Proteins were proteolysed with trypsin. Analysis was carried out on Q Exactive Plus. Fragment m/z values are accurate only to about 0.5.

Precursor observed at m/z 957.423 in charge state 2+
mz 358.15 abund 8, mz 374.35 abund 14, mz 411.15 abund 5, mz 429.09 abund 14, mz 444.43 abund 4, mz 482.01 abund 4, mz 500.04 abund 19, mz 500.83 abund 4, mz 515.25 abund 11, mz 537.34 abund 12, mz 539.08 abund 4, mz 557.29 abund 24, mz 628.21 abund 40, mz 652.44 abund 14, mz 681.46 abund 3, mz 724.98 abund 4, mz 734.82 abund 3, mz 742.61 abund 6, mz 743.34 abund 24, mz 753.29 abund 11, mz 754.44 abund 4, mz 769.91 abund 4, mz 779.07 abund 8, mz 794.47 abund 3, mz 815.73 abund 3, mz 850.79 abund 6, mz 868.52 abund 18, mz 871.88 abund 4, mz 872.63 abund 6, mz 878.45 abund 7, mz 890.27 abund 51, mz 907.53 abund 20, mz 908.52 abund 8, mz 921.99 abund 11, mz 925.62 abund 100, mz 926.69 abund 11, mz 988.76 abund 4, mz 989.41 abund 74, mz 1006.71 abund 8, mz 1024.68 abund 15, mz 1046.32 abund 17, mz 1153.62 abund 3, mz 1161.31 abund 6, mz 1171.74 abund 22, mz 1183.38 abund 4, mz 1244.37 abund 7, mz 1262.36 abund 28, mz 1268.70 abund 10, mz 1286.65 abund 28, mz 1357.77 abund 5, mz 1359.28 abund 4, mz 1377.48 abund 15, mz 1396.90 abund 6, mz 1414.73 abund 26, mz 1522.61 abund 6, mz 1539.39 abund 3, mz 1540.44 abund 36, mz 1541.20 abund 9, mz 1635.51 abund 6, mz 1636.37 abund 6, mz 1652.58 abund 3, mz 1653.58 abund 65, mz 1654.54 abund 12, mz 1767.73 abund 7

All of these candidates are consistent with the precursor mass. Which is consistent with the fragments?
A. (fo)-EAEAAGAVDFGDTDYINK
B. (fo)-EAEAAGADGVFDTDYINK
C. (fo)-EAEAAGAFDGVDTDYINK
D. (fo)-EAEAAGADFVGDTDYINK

Choice D, (fo)-EAEAAGADFVGDTDYINK. Count of matched b and y ions: 25 for A, 24 for B, 25 for C and 28 for D.

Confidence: strong, 90%
Assignments: 358.15 is b3, 374.35 is y3, 411.15 is b4-18, 429.09 is b4, 482.01 is b5-18, 500.04 is b5, 537.34 is y4, 539.08 is b6-18, 557.29 is b6, 628.21 is b7, 652.44 is y5, 743.34 is b8, 753.29 is y6, 754.44 is y6 13C, 769.91 is y15-18^2, 779.07 is y15^2, 868.52 is y7, 890.27 is b9, 907.53 is y8-18, 925.62 is y8, 926.69 is y8 13C, 989.41 is b10, 1024.68 is y9, 1046.32 is b11, 1153.62 is y10-18, 1161.31 is b12, 1171.74 is y10, 1244.37 is b13-18, 1262.36 is b13, 1268.70 is y11-18, 1286.65 is y11, 1357.77 is y12, 1377.48 is b14, 1414.73 is y13, 1522.61 is b15-18, 1540.44 is b15, 1635.51 is b16-18, 1636.37 is b16-18 13C, 1653.58 is b16, 1654.54 is b16 13C, 1767.73 is b17